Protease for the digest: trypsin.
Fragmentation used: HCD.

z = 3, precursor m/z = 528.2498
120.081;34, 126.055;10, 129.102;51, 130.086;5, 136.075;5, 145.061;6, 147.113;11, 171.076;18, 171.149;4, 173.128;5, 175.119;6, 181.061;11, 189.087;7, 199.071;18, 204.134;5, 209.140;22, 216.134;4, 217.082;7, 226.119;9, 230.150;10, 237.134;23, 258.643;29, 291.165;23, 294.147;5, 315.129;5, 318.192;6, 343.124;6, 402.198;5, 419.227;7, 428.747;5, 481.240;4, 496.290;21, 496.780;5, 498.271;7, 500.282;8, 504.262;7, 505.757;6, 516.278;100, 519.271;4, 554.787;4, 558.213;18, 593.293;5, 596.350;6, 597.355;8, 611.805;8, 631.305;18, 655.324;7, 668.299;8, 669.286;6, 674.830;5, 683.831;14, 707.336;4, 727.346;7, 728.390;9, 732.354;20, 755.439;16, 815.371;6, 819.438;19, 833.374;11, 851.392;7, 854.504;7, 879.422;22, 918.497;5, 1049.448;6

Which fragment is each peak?
y1 +K = 147.11, y2 +G = 204.13, y3 +S = 291.17, y4 +Q = 419.23, y5 +P = 516.28, y5²⁺ = 258.64, y6 +D = 631.31, y7 +T = 732.35, y8 +F = 879.42, y9²⁺ +K = 504.26, y10²⁺ +T = 554.79, y11²⁺ +N = 611.81, y12²⁺ +S = 655.32, y13²⁺ +G = 683.83, y14²⁺ +S = 727.35, b2 +ES = 217.08, b8 = 851.39, y1-H2O = 129.10, y1-NH3 = 130.09, y4-NH3 = 402.20, y5-H2O = 498.27, y13-H2O²⁺ = 674.83, b2-H2O = 199.07, b4-H2O = 343.12, b6-H2O = 558.21, b8-H2O = 833.37, b10-H2O = 1049.45, a2 = 189.09, int SG = 145.06, int PQ = 226.12, int TK = 230.15, Imm-F = 120.08

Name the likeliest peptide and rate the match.
  ESGSNTKFTDPQSGK: confident, 99%

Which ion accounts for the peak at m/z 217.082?
The ion observed at m/z 217.082 is b2. It represents the first 2 residues (ES), charge 1+.